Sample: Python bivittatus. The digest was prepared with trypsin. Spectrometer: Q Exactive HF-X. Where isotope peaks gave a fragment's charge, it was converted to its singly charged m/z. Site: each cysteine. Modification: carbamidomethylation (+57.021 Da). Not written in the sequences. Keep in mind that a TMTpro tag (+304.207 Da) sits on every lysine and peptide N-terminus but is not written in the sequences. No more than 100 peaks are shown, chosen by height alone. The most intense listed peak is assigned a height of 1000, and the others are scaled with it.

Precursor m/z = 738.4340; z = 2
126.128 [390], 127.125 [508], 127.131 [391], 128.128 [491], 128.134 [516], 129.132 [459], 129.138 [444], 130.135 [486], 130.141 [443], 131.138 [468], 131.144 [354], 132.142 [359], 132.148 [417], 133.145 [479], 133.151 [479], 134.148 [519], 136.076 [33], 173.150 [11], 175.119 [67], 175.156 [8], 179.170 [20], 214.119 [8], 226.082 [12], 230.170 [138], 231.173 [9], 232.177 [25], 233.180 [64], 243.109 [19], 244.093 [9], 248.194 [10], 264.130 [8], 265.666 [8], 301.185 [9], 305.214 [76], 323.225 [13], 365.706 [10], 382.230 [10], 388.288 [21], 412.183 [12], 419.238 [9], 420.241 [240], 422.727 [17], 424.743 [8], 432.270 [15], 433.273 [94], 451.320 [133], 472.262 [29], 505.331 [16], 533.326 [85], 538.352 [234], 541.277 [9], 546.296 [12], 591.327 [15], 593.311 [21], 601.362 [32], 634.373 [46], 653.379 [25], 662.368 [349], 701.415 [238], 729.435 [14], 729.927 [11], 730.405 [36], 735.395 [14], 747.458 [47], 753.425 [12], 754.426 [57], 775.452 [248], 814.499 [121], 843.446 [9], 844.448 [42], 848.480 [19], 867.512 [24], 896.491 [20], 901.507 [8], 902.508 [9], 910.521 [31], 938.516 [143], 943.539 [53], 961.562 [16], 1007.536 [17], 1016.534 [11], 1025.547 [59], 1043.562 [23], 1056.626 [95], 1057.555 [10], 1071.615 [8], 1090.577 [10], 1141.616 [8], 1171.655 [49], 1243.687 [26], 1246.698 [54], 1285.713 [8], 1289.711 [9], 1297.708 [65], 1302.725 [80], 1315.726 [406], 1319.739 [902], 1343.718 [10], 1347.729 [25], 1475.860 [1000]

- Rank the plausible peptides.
  DLEIYSK
Est. probability: 99%

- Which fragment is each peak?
  - 126.128: reporter ion
- 127.125: reporter ion
- 127.131: reporter ion
- 128.128: reporter ion
- 128.134: reporter ion
- 129.132: reporter ion
- 129.138: reporter ion
- 130.135: reporter ion
- 130.141: reporter ion
- 131.138: reporter ion
- 131.144: reporter ion
- 132.142: reporter ion
- 132.148: reporter ion
- 133.145: reporter ion
- 133.151: reporter ion
- 134.148: reporter ion
- 136.076: imm(Y)
- 305.214: tag ion
- 420.241: b1+
- 451.320: y1+
- 505.331: a2+
- 533.326: b2+
- 538.352: y2+
- 634.373: a3+
- 662.368: b3+
- 701.415: y3+
- 729.435: p-H2O++
- 729.927: p-NH3++
- 747.458: a4+
- 775.452: b4+
- 814.499: y4+
- 910.521: a5+
- 938.516: b5+
- 943.539: y5+
- 1007.536: b6-H2O+
- 1025.547: b6+
- 1056.626: y6+
- 1475.860: p+

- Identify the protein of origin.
  Unconventional myosin-Ic (MYO1C, A0A9F2R652), residues 57 to 63.

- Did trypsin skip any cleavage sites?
  No missed sites.

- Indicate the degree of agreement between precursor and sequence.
  Expected m/z 738.4337; deviation +0.4 ppm.